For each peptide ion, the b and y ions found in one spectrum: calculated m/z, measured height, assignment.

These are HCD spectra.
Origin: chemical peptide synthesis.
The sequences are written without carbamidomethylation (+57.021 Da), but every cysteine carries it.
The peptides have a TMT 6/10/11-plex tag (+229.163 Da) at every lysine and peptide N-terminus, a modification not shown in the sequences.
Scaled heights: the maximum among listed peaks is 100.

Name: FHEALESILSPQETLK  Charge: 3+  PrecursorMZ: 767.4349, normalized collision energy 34
```text
(322.174 11) b3 2+
(357.692 51) b4 2+
(376.276 46) y1
(377.239 2) b1
(414.234 30) b5 2+
(424.258 2) y5 2+
(472.784 56) y6 2+
(478.756 59) b6 2+
(489.360 30) y2
(516.300 11) y7 2+
(522.272 100) b7 2+
(578.814 7) b8 2+
(590.407 41) y3
(635.356 5) b9 2+
(643.340 15) b3
(678.872 5) b10 2+
(714.377 23) b4
(719.450 39) y4
(827.461 16) b5
(829.482 3) y13 2+
(847.509 11) y5
(944.561 85) y6
(956.504 16) b6
(1031.593 38) y7
(1043.536 18) b7
(1144.677 16) y8
(1156.620 11) b8
(1269.704 11) b9
(1356.736 7) b10
```

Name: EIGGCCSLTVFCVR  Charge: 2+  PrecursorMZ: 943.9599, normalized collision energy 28
```text
(175.119 41) y1
(274.187 8) y2
(359.213 100) b1
(434.218 15) y3
(472.297 66) b2
(529.318 21) b3
(581.286 23) y4
(586.340 10) b4
(680.355 10) y5
(746.370 12) b5
(764.857 8) y13 2+
(781.403 19) y6
(894.487 26) y7
(906.401 8) b6
(981.519 11) y8
(993.433 7) b7
(1106.517 16) b8
(1141.549 13) y9
(1207.565 14) b9
(1306.633 14) b10
(1358.601 9) y11
(1415.623 37) y12
(1453.702 4) b11
(1528.707 19) y13
```

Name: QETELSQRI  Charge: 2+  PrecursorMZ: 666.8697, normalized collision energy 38
```text
(132.102 3) y1
(288.203 12) y2
(358.229 41) b1
(416.262 6) y3
(487.271 42) b2
(503.294 24) y4
(588.319 35) b3
(601.322 44) b8 2+
(616.378 29) y5
(717.362 100) b4
(745.420 4) y6
(830.446 55) b5
(846.468 26) y7
(917.478 26) b6
(975.511 26) y8
(1045.536 13) b7
```

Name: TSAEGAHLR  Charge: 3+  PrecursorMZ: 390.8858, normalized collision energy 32
```text
(175.119 48) y1
(213.135 45) y3 2+
(248.653 10) y4 2+
(277.164 17) y5 2+
(288.203 41) y2
(418.250 39) b2
(425.262 53) y3
(489.287 30) b3
(496.299 19) y4
(553.320 100) y5
(618.330 11) b4
(675.351 24) b5
(682.363 18) y6
(746.388 11) b6
(753.400 10) y7
```

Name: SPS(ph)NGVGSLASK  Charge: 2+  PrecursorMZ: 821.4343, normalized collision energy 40
```text
(317.202 100) b1
(376.276 57) y1
(463.308 53) y2
(534.345 45) y3
(647.429 16) y4
(734.461 15) y5
(791.482 47) y6
(890.551 5) y7
(947.572 11) y8
(1061.615 7) y9
```

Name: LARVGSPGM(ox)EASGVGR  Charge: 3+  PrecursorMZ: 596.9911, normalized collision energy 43
```text
(175.119 76) y1
(232.140 19) y2
(285.700 43) b3 2+
(331.209 7) y3
(343.254 29) b1
(363.745 14) b5 2+
(388.230 52) y4
(407.261 31) b6 2+
(414.291 26) b2
(455.787 5) b7 2+
(475.262 57) y5
(484.298 38) b8 2+
(488.729 5) y10 2+
(546.299 100) y6
(557.816 9) b9 2+
(622.337 10) b10 2+
(675.342 64) y7
(701.372 5) b12 2+
(729.882 9) b13 2+
(813.514 7) b6
```

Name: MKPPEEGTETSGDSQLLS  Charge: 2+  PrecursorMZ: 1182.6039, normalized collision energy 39
```text
(361.211 16) b1
(718.469 100) b2
(729.389 49) b9 2+
(779.913 34) b10 2+
(815.521 4) b3
(823.429 16) b11 2+
(851.940 9) b12 2+
(909.453 83) b13 2+
(952.969 35) b14 2+
(1002.502 3) y17 2+
(1016.999 34) b15 2+
(1041.617 11) b5
(1073.541 4) b16 2+
(1170.659 10) b6
(1227.681 5) b7
(1328.728 5) b8
(1457.771 9) b9
```

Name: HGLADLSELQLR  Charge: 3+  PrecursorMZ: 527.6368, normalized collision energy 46
```text
(175.119 52) y1
(184.118 39) b1 2+
(212.629 22) b2 2+
(269.171 19) b3 2+
(288.203 14) y2
(304.690 11) b4 2+
(362.203 30) b5 2+
(367.229 36) b1
(416.262 17) y3
(424.251 100) b2
(529.346 39) y4
(537.335 48) b3
(608.372 16) b4
(658.388 20) y5
(723.399 53) b5
(745.420 43) y6
(836.483 2) b6
(858.504 9) y7
(973.531 5) y8
(1044.568 1) y9
```

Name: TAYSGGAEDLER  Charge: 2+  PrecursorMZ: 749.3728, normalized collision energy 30
```text
(175.119 70) y1
(304.162 5) y2
(417.246 100) y3
(532.273 24) y4
(652.350 28) b4
(661.315 3) y5
(709.372 14) b5
(732.352 3) y6
(766.393 13) b6
(789.374 5) y7
(837.430 12) b7
(846.395 19) y8
(966.473 13) b8
(1081.500 60) b9
(1194.584 6) b10
(1323.627 19) b11
```

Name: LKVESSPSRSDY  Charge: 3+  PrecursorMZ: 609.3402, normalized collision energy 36
```text
(182.081 17) y1
(297.108 9) y2
(343.254 19) b1
(350.760 29) b2 2+
(384.140 2) y3
(400.294 22) b3 2+
(464.815 60) b4 2+
(508.331 28) b5 2+
(540.241 3) y4
(551.847 100) b6 2+
(627.273 3) y5
(643.890 38) b8 2+
(724.326 24) y6
(742.383 31) y11 2+
(811.358 16) y7
(898.390 45) y8
(928.623 3) b4
(1015.655 2) b5
(1027.433 22) y9
(1102.687 5) b6
(1126.501 19) y10
```